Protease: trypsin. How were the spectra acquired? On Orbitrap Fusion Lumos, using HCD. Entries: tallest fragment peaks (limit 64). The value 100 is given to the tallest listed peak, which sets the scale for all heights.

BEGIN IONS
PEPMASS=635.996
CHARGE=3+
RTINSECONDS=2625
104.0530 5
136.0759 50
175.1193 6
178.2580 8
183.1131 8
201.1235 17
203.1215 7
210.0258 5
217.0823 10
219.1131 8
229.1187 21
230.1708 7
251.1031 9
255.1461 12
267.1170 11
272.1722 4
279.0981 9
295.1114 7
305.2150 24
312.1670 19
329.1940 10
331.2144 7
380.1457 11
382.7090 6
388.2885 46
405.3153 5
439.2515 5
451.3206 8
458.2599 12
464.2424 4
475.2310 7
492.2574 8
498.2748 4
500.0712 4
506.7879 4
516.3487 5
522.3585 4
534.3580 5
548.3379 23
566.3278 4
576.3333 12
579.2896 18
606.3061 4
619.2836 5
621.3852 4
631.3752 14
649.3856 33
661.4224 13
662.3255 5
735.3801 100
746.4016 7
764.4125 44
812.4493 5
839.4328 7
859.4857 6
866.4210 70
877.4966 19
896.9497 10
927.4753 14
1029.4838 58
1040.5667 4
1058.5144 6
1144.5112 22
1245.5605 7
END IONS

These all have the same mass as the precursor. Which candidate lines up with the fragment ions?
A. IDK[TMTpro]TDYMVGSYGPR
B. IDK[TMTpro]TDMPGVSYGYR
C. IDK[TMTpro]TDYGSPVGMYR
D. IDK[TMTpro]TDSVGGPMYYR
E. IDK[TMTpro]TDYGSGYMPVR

A, namely IDK[TMTpro]TDYMVGSYGPR. How many b and y ions does each candidate match? 18 for A, 12 for B, 13 for C, 12 for D and 13 for E.

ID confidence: 99%
Marked peaks: imm(M) = 104.05, imm(Y) = 136.08, y(1) = 175.12, a(2) = 201.12, internal TD = 217.08, b(2) = 229.12, internal SY = 251.10, y(2)-NH3 = 255.15, internal YM-CO = 267.12, y(2) = 272.17, internal DY = 279.10, internal YM = 295.11, tag ion = 305.22, y(3)-NH3 = 312.17, y(3) = 329.19, b(3)++ = 331.21, internal TDY = 380.15, b(5)++ = 439.25, y(4)-NH3 = 475.23, y(4) = 492.26, internal K[TMTpro]T-H2O = 516.35, internal K[TMTpro]T = 534.36, internal DK[TMTpro] = 548.34, y(5) = 579.29, y(6)-NH3 = 619.28, internal DK[TMTpro]T-H2O = 631.38, internal DK[TMTpro]T = 649.39, b(3) = 661.42, y(7) = 735.38, internal DK[TMTpro]TD = 764.41, internal K[TMTpro]TDY = 812.45, y(12)++ = 839.43, b(5)-H2O = 859.49, y(8) = 866.42, b(5) = 877.50, y(13)++ = 896.95, y(9) = 1029.48, b(6) = 1040.57, y(10) = 1144.51, y(11) = 1245.56